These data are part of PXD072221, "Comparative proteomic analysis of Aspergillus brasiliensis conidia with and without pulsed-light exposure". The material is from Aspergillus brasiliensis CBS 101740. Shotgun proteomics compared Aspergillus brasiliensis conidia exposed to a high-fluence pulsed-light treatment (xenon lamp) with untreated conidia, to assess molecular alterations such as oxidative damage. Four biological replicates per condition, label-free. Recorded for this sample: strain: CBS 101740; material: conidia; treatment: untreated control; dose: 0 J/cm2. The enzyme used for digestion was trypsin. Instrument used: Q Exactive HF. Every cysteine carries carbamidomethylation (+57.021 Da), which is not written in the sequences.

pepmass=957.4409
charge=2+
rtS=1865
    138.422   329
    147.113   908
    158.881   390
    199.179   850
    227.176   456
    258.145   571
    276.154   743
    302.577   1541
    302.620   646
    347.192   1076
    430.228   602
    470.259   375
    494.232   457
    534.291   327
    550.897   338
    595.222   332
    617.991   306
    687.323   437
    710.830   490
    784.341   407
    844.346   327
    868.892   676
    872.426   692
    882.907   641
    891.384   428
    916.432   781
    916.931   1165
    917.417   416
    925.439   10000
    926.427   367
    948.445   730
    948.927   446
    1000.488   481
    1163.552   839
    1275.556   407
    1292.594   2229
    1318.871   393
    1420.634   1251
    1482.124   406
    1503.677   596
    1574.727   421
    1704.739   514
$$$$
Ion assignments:
y1+ +K: 147.113
y2+ +E: 276.154
y3+ +A: 347.192
y4+ +M(ox): 494.232
y13++: 844.346
b2+ +IL: 227.176
b4+ +NE: 470.259
b7+ +MRD: 872.426
b8+ +Q: 1000.488
b9+ +Y: 1163.552
b10+ +E: 1292.594
b11+ +Q: 1420.634
b11++: 710.830
b12++ +M(ox): 784.341
y2-H2O+: 258.145
y4-CH4SO+: 430.228
b10-NH3+: 1275.556
b13-CH4SO+: 1574.727
a2+: 199.179
p-CH4SO++: 925.439
p-H2O++: 948.445
p-NH3++: 948.927
Possible sequences:
1. ILNEMRDQYEQM(ox)AEK: 0.99
Calculated monoisotopic mass: 1912.8659 Da; Mass error: +0.7 ppm; Intensity explained: 69%; Cleavages seen: 10 of 14; From protein: Keratin, type I cytoskeletal 16 (KRT16, P08779); Neutral mass: 1912.867 Da